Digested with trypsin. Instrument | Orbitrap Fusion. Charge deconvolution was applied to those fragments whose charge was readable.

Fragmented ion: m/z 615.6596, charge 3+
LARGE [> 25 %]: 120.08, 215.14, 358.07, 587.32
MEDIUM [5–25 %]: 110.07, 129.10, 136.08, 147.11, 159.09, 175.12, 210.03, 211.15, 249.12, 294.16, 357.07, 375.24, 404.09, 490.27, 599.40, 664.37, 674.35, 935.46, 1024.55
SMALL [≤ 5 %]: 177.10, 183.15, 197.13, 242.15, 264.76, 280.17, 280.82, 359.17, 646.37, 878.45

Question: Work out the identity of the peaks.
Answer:
175.12: y1 +R
375.24: y3 +SL
490.27: y4 +D
587.32: y5 +P
294.16: y5²⁺
674.35: y6 +S
878.45: y8 +GF
935.46: y9 +G
242.15: b3 +IGA
664.37: b7
1024.55: b11
646.37: b7-H2O
110.07: immonium H
120.08: immonium F

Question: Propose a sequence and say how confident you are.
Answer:
1) IGAVHSVVFGGFSPDSLR (confidence 0.99)